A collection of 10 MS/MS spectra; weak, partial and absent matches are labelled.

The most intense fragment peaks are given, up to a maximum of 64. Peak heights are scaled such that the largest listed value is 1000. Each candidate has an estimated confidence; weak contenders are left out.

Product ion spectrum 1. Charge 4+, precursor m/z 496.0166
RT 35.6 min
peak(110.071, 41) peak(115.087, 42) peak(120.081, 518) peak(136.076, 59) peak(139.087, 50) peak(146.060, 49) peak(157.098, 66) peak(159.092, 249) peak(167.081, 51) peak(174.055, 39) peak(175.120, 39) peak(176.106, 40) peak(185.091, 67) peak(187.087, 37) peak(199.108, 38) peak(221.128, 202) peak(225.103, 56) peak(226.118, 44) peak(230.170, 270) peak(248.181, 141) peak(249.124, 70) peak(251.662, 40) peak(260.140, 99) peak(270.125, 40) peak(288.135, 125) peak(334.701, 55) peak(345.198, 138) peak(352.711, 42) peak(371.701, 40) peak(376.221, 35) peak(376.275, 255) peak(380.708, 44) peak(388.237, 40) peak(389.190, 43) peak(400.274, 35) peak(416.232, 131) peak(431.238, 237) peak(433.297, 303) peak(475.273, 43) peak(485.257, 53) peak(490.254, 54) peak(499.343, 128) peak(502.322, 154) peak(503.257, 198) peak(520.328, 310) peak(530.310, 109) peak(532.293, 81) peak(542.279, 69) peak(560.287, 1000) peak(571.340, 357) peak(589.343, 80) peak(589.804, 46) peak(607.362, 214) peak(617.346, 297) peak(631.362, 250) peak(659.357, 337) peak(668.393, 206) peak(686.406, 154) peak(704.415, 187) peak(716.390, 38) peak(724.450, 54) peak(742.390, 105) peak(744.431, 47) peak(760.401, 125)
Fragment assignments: no ion series assigned
Putative IDs: not identified
Observed mass: 1980.037 Da

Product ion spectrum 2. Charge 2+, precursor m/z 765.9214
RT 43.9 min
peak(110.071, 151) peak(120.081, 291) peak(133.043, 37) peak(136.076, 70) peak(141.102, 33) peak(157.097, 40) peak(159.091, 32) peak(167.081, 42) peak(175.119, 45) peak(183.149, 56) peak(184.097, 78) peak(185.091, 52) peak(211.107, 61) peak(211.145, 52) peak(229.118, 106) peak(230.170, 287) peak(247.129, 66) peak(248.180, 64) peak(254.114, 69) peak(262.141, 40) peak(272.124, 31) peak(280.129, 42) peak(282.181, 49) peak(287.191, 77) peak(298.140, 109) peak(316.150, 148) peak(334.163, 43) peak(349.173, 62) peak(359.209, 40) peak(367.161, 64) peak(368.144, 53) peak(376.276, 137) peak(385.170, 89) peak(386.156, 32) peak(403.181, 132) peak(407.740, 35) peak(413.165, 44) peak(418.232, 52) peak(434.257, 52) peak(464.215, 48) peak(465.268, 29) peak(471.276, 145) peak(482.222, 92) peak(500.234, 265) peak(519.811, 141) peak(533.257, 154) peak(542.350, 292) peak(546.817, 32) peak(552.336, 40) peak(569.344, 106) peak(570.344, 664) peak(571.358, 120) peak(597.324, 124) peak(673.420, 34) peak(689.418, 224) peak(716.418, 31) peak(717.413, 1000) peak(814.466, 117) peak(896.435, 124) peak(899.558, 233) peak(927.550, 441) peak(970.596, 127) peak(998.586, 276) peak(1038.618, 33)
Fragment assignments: 175.119 [y1+ +R]; 287.191 [b1+ +(tmt)-G]; 471.276 [b3+ +PS]; 570.344 [b4+ +V]; 717.413 [b5+ +F]; 814.466 [b6+ +P]; 927.550 [b7+ +L]; 998.586 [b8+ +A]; 552.336 [b4-H2O+]; 542.350 [a4+]; 689.418 [a5+]; 899.558 [a7+]; 970.596 [a8+]; 157.097 [internal-PS-CO]; 167.081 [internal-PS-H2O]; 183.149 [internal-PL-CO]; 185.091 [internal-PS]; 211.145 [internal-PL]; 282.181 [internal-PLA]; 120.081 [immonium F]; 230.170 [tag ion]
Putative IDs:
1. (tmt)-GPSVFPLAPC(pam)SR (prob. 70%)
Observed mass: 1529.828 Da

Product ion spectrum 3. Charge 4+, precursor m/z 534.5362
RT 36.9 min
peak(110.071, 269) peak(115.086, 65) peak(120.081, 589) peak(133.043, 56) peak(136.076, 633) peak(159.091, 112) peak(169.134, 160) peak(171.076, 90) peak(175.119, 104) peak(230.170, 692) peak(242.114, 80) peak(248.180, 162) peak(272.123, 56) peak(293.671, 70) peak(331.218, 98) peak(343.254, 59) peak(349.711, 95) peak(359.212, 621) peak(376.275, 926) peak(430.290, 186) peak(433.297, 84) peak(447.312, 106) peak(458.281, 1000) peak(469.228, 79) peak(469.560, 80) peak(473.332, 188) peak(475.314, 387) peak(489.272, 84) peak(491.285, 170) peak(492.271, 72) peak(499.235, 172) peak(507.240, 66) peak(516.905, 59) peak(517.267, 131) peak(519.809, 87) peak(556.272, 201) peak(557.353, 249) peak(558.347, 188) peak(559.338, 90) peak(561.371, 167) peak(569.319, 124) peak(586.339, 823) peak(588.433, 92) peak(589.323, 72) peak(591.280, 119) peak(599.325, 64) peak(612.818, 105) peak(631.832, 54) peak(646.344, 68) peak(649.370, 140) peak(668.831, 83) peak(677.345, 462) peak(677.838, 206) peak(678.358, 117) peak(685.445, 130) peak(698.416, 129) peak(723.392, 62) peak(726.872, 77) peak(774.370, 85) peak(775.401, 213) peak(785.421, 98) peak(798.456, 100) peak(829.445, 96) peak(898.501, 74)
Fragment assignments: no ion series assigned
Putative IDs: unidentified
Observed mass: 2134.116 Da

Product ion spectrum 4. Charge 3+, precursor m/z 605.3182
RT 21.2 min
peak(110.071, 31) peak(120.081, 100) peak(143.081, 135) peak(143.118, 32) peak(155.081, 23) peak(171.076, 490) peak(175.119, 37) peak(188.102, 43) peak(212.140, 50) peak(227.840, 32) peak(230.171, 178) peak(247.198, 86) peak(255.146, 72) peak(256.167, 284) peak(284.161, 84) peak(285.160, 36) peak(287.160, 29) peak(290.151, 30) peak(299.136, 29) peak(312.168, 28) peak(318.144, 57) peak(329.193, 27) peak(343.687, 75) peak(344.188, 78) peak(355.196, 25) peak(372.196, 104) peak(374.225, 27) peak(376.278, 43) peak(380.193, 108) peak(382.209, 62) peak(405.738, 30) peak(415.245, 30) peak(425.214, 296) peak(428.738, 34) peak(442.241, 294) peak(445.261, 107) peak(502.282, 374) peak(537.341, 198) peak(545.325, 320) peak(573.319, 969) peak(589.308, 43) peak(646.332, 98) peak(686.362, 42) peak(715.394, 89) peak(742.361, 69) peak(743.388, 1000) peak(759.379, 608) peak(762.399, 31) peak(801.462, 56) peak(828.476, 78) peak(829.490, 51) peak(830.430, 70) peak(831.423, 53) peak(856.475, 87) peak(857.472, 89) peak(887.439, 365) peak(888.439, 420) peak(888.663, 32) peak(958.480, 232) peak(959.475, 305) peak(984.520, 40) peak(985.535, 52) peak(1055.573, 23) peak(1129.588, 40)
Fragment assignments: 175.119 [y1+ +R]; 329.193 [y3+ +GP]; 442.241 [y4+ +P(ox)]; 589.308 [y5+ +F]; 646.332 [y6+ +G]; 759.379 [y7+ +P(ox)]; 380.193 [y7++]; 887.439 [y9+ +GA]; 958.480 [y10+ +A]; 374.225 [b2+ +(tmt)-GS]; 445.261 [b3+ +A]; 502.282 [b4+ +G]; 573.319 [b5+ +A]; 686.362 [b6+ +P(ox)]; 743.388 [b7+ +G]; 856.475 [b8+ +I]; 1055.573 [b11+ +AGA]; 255.146 [y2-NH3+]; 312.168 [y3-NH3+]; 425.214 [y4-NH3+]; 545.325 [a5+]; 715.394 [a7+]; 828.476 [a8+]; 143.081 [internal-P(ox)G-CO]; 155.081 [internal-GP]; 171.076 [internal-P(ox)G]; 284.161 [internal-P(ox)GI]; 299.136 [internal-GAP(ox)G]; 318.144 [internal-P(ox)GF]; 355.196 [internal-AP(ox)GI]; 120.081 [immonium F]; 230.171 [tag ion]; 857.472 [b8+ 13C]
Putative IDs:
1. (tmt)-GSAGAP(ox)GIAGAP(ox)GFP(ox)GPR (prob. 90%)
Molecular formula: C76[13C]4H125N22[15N]O25 | Precursor error: +0.3 ppm | Taxon: Homo sapiens | Observed mass: 1812.933 Da

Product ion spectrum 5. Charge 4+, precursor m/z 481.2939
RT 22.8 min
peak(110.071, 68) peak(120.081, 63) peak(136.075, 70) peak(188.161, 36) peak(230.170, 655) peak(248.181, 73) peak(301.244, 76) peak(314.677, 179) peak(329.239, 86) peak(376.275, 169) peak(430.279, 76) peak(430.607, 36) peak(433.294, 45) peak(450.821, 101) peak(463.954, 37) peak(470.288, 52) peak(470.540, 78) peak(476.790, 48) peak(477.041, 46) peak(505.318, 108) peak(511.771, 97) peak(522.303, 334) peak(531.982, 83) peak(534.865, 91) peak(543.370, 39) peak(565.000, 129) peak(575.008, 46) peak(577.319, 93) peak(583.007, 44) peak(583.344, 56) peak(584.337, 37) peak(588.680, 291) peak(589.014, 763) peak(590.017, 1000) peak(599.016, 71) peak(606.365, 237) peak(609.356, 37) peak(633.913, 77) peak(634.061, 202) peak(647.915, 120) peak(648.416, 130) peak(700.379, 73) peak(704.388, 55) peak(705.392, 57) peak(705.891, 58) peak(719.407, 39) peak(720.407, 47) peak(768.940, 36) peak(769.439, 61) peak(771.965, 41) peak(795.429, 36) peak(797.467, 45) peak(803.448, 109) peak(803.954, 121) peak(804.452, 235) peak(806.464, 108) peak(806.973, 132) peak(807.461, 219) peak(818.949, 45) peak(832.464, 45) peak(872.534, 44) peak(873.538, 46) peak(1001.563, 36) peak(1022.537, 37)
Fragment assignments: 376.275 [y1+ +K(tmt)]; 505.318 [y2+ +E]; 606.365 [y3+ +T]; 1022.537 [y7+]; 511.771 [y7++]; 797.467 [y10++ +TIK(tmt)]; 531.982 [y10+++]; 329.239 [b1+ +(tmt)-V]; 430.279 [b2+ +T]; 543.370 [b3+ +I]; 450.821 [b4++ +K(tmt)]; 534.865 [b6++ +PA]; 301.244 [a1+]; 476.790 [precursor-H2O++++]; 477.041 [precursor-NH3++++]; 230.170 [tag ion]
Putative IDs:
1. (tmt)-VTIK(tmt)PAPETEK(tmt) plus a sodium ion in place of a proton (+21.982 Da), site not determined (prob. 90%)
Taxon: Homo sapiens | Observed mass: 1921.146 Da

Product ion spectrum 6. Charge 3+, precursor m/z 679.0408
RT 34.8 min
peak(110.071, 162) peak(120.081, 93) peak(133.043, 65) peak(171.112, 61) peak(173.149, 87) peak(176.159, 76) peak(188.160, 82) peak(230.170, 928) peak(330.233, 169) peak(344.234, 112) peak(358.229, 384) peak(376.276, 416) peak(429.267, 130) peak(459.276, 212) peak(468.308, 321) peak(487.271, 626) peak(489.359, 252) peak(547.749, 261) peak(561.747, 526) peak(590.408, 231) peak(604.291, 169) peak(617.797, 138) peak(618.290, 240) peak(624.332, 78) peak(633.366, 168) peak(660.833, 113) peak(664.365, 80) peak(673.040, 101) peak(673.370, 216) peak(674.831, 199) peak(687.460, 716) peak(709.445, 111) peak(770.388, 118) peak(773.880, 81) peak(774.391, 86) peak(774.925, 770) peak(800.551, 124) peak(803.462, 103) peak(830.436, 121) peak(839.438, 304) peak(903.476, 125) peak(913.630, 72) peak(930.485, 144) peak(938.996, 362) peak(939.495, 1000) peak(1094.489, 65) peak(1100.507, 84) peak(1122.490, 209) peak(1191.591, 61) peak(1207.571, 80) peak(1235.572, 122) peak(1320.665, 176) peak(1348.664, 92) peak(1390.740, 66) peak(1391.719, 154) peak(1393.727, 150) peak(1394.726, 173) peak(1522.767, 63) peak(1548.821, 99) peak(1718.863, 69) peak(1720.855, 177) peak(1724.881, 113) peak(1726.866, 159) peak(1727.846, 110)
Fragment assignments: 376.276 [y1+ +K(tmt)]; 489.359 [y2+ +L]; 590.408 [y3+ +T]; 687.460 [y4+ +P]; 344.234 [y4++]; 800.551 [y5+ +L]; 913.630 [y6+ +I]; 633.366 [y9++ +NSE(na)]; 774.925 [y12++ +PGE]; 358.229 [b1+ +(tmt)-Q]; 487.271 [b2+ +E]; 770.388 [b5+ +PGE]; 1122.490 [b8+ +NSE(na)]; 1235.572 [b9+ +I]; 1348.664 [b10+ +L]; 830.436 [y13-H2O++]; 330.233 [a1+]; 459.276 [a2+]; 1094.489 [a8+]; 1207.571 [a9+]; 1320.665 [a10+]; 673.040 [precursor-H2O+++]; 673.370 [precursor-NH3+++]; 230.170 [tag ion]
Putative IDs:
1. (tmt)-QEPGENSEILPTLK(tmt) with a sodium ion in place of a proton (+21.982 Da) (unlocalised) (prob. 90%)
Taxon: Homo sapiens | Observed mass: 2034.101 Da

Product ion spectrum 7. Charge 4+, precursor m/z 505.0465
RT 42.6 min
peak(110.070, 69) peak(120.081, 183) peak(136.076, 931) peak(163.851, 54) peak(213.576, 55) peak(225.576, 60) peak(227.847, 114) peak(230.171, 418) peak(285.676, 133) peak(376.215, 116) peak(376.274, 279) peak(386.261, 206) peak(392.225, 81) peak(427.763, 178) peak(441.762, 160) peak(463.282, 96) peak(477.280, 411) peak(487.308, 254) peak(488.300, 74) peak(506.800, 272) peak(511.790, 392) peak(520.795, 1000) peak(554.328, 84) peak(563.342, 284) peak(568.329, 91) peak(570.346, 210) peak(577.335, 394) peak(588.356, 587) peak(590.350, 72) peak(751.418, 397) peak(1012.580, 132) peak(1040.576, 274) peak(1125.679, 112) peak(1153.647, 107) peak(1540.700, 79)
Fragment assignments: 376.274 [y1+ +K(tmt)]; 588.356 [y3+ +ET(-h2o)]; 751.418 [y4+ +Y]; 376.215 [y4++]; 568.329 [y8++]; 392.225 [b4++]; 441.762 [b5++ +V]; 477.280 [b6++ +A]; 1040.576 [b7+ +S]; 520.795 [b7++]; 1153.647 [b8+ +L]; 577.335 [b8++]; 570.346 [y3-H2O+]; 285.676 [y3-H2O++]; 511.790 [b7-H2O++]; 1012.580 [a7+]; 136.076 [immonium Y]; 230.171 [tag ion]
Putative IDs:
1. (tmt)-RPWNVASLIYET(-h2o)K(tmt) (prob. 55%)
2. (tmt)-RPWNVASLIYE(-h2o)TK(tmt) (prob. 30%)
Taxon: Homo sapiens | Observed mass: 2016.157 Da

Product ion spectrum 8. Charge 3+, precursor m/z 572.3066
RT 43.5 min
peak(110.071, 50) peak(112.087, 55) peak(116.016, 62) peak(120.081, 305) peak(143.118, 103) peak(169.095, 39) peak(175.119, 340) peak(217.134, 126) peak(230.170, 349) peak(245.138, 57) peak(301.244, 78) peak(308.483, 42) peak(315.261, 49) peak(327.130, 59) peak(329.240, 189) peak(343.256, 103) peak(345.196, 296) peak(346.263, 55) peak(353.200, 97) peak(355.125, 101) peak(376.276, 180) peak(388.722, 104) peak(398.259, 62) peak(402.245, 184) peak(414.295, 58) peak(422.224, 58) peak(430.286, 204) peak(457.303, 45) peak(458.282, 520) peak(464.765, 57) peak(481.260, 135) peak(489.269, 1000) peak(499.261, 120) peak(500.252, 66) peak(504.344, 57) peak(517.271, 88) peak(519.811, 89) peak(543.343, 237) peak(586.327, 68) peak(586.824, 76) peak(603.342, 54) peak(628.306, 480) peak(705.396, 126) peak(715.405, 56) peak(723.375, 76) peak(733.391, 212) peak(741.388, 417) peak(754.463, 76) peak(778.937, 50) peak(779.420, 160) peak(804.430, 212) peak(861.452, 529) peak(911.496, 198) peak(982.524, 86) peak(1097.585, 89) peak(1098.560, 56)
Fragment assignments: 175.119 [y1+ +R]; 402.245 [y4+ +GAV]; 499.261 [y5+ +N(-nh3)]; 628.306 [y6+ +E]; 741.388 [y7+ +L]; 911.496 [y9+ +GI]; 982.524 [y10+ +A]; 329.240 [b1+ +(tmt)-V]; 489.269 [b2+ +C(cam)]; 586.327 [b3+ +P]; 733.391 [b4+ +F]; 804.430 [b5+ +A]; 861.452 [b6+ +G]; 723.375 [y7-H2O+]; 301.244 [a1+]; 705.396 [a4+]; 355.125 [internal-EN(-nh3)GA]; 112.087 [immonium R-NH3]; 120.081 [immonium F]; 230.170 [tag ion]
Putative IDs:
1. (tmt)-VC(cam)PFAGILEN(-nh3)GAVR (prob. 40%)
Observed mass: 1713.898 Da

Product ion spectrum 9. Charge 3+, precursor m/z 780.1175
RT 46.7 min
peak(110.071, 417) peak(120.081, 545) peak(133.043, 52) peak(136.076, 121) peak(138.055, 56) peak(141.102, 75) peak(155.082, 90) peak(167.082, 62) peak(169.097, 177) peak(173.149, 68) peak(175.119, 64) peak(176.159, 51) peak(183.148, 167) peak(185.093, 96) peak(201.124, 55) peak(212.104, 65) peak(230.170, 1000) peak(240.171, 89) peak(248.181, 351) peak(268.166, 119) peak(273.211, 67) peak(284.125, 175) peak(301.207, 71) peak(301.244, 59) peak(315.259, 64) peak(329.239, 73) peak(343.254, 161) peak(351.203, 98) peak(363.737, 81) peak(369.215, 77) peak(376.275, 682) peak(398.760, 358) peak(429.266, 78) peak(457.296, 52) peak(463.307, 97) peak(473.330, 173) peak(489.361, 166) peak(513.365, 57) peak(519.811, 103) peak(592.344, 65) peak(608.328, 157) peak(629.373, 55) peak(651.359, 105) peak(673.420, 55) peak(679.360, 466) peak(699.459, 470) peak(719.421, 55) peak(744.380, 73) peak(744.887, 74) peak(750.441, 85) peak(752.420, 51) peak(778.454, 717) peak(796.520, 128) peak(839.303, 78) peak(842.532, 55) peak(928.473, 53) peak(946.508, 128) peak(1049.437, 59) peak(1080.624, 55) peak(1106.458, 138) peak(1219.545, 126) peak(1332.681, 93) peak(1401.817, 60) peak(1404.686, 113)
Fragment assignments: 376.275 [y1+ +K(tmt)]; 489.361 [y2+ +L]; 699.459 [y4+ +E(-h2o)V]; 796.520 [y5+ +P]; 398.760 [y5++]; 608.328 [b3+ +(tmt)-YSQ]; 679.360 [b4+ +A]; 946.508 [b7+ +VPA]; 1332.681 [b11+]; 268.166 [internal-AVP]; 284.125 [internal-EGP]; 369.215 [internal-PAVT]; 136.076 [immonium Y]; 230.170 [tag ion]
Putative IDs:
1. (tmt)-YSQAVPAVTEGPIPE(-h2o)VLK(tmt) (prob. 40%)
Observed mass: 2337.331 Da

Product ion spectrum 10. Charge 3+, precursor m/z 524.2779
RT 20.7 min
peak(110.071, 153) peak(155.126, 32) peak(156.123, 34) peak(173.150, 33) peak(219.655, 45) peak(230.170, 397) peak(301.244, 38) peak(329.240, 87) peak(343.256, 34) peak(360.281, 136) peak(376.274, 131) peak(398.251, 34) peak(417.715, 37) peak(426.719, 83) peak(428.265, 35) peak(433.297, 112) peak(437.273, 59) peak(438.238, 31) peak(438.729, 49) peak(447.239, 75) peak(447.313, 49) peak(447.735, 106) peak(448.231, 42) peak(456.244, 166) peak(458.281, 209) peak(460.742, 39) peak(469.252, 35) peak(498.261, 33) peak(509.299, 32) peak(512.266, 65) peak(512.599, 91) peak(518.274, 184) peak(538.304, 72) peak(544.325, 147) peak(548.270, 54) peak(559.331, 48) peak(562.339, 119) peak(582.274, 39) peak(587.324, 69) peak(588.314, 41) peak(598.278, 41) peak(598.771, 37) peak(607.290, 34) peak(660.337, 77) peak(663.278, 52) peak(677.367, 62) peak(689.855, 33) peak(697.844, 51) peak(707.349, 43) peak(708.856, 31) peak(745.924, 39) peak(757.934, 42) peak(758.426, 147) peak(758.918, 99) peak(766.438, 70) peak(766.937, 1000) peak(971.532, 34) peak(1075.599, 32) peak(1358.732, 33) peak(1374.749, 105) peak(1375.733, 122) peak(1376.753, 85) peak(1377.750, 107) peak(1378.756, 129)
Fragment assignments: 376.274 [y1+ +K(tmt)]; 433.297 [y2+ +G]; 562.339 [y3+ +E]; 677.367 [y4+ +D]; 1075.599 [y7+ +ELR]; 538.304 [y7++]; 343.256 [b1+ +(tmt)-L]; 447.735 [b5++]; 598.278 [b8++ +DEG]; 544.325 [y3-H2O+]; 660.337 [y4-NH3+]; 438.729 [b5-H2O++]; 518.274 [precursor-H2O+++]; 230.170 [tag ion]
Putative IDs:
1. (tmt)-LDELRDEGK(tmt), carrying a calcium ion in place of two protons (+37.947 Da) at an undetermined site (prob. 90%)
Taxon: Homo sapiens | Observed mass: 1569.812 Da

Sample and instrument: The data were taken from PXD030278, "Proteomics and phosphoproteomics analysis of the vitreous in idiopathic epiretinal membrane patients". The sample was taken from Homo sapiens. The study characterizes the vitreous proteome and phosphoproteome of patients with idiopathic epiretinal membrane, compared with patients with idiopathic macular hole as controls, to find fibrosis-related biomarkers and therapeutic targets. Samples were TMT-labelled and pooled, with parallel reaction monitoring used for verification. Sample details: material: vitreous humor. Enzyme used for proteolysis: trypsin. Precursors were fragmented using HCD; instrument: Orbitrap Exploris 480.